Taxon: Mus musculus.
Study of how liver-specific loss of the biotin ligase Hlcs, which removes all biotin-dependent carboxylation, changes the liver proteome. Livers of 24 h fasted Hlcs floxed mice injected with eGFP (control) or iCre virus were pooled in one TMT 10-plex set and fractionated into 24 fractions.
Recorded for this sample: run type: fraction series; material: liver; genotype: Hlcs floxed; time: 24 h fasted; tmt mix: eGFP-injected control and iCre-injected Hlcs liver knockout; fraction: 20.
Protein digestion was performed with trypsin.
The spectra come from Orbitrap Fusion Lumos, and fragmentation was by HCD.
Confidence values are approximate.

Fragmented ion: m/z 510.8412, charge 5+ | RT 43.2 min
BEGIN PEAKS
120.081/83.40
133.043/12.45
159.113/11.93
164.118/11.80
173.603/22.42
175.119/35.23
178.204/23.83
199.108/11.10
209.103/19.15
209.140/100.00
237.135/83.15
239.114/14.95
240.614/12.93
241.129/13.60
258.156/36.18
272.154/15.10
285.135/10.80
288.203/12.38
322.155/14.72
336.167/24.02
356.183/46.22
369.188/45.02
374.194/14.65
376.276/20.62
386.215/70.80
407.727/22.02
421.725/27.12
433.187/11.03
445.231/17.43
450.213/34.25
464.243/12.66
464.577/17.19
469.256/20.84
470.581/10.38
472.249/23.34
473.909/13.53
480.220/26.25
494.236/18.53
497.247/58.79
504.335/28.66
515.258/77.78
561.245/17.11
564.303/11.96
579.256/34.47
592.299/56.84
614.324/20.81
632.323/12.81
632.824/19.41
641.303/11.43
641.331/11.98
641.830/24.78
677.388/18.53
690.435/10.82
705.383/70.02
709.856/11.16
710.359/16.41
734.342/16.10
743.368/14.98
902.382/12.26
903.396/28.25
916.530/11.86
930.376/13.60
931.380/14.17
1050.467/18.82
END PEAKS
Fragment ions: y1 +R at 175.119, y2 +M(+15.99) at 322.155, y3 +Q at 450.213, y4 +E at 579.256, b2 +HV at 237.135, b3 +H at 374.194, b4 +A at 445.231, b5 +F at 592.299, b6 +I at 705.383, b7^2+ +H at 421.725, b8^2+ +T at 472.249, y2-CH4SO at 258.156, y3-CH4SO at 386.215, y3-NH3 at 433.187, y4-CH4SO at 515.258, y4-H2O at 561.245, y5-CH4SO at 614.324, y6-CH4SO at 743.368, y7-CH4SO at 903.396, y8-CH4SO at 1050.467, b3-H2O at 356.183, b12-H2O^2+ at 641.331, b13-H2O^2+ at 709.856, a2 at 209.140, a5 at 564.303, a6 at 677.388, int TP at 199.108, int HA at 209.103, int HT at 239.114, int HF at 285.135, int HTP at 336.167, int HAFI at 469.256, int PTGTH at 494.236, int PTGTHF at 641.303, imm. F at 120.081, imm. C(cam) at 133.043, b13-H2O^2+ isotope at 710.359
Top candidate: HVHAFIHTPTGTHFC(+57.02)EVEQM(+15.99)R
Estimated confidence: near certain
Mods: carbamidomethylation on C15 and oxidation on M20
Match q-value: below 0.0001
Species: Mus musculus
Observed mass: 2549.170 Da
Order not shown by the fragments: H1-V2, P9-V17